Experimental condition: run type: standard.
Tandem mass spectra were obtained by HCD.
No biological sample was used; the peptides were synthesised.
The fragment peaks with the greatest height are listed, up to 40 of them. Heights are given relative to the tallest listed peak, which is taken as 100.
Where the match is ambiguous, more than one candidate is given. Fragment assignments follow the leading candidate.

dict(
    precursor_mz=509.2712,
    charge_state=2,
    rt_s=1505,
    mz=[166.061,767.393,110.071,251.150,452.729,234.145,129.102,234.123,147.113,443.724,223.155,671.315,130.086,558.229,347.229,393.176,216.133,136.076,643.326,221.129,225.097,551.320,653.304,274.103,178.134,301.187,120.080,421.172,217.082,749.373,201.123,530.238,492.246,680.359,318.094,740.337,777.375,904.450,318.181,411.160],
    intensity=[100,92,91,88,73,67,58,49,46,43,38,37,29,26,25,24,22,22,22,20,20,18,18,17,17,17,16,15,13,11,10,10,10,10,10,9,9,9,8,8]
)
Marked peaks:
147.11,y1
234.15,y2
347.23,y3
551.32,y5
680.36,y6
767.39,y7
904.45,y8
452.73,y8^2
251.15,b2
671.32,b6
129.10,y1-18
130.09,y1-17
216.13,y2-18
443.72,y8-18^2
653.30,b6-18
223.16,a2
201.12,int(LS)
217.08,int(SE)
225.10,int(HS)
274.10,int(SEG)
318.18,int(GFL)
411.16,int(HSEG)
421.17,int(SEGF)
110.07,immonium H
120.08,immonium F
Best candidate: IHSEGFLSK
Probability: 0.99
Modified residues: none | Precursor mass error: -1.2 ppm | Explained intensity: 71% | Backbone bonds with an ion: 7 of 8 | Neutral mass: 1016.528 Da | Residues the ladder does not order: G5-F6